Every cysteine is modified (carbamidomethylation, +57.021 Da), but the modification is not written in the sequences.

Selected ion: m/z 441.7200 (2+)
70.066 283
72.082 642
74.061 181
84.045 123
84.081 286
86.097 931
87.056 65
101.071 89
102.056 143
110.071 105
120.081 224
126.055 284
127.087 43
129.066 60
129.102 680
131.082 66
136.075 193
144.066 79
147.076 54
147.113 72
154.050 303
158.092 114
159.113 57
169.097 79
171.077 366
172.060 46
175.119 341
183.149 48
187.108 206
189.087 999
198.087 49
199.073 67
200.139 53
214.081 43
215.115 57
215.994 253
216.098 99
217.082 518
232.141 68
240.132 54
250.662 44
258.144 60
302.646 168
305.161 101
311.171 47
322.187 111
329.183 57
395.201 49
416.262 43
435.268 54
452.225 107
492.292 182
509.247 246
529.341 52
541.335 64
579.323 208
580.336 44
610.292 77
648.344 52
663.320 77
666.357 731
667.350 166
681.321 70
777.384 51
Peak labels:
| m/z | ion |
|---|---|
| 175.119 | y1 +R |
| 322.187 | y2 +F |
| 435.268 | y3 +L |
| 492.292 | y4 +G |
| 579.323 | y5 +S |
| 666.357 | y6 +S |
| 217.082 | b2 +SE |
| 158.092 | y1-NH3 |
| 305.161 | y2-NH3 |
| 648.344 | y6-H2O |
| 777.384 | y7-H2O |
| 199.073 | b2-H2O |
| 189.087 | a2 |
| 240.132 | internal-SGL-H2O |
| 258.144 | internal-SGL |
| 84.045 | imm(E-H2O) |
| 86.097 | imm(L/I) |
| 102.056 | imm(E) |
| 120.081 | imm(F) |
Best hit: SESSGLFR (prob. 99%)
Calculated mass: 881.4243 Da
Precursor error: +1.3 ppm
Intensity explained: 45%
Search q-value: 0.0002
Protein's organism: Echinococcus multilocularis
Likely interfering peptide: AKNTILATGGYGR [z=3] - b2 200.139, y2 232.141, y3 395.201, y4 452.225, y5 509.247, y6 610.292

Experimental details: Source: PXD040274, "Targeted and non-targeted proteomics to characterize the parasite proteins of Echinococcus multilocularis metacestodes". Derived from Echinococcus multilocularis. Sample details: material: metacestode vesicle tissue; method: nanoLC C18, Q Exactive, data-dependent label-free. Protease used: trypsin. Spectra were acquired by HCD fragmentation.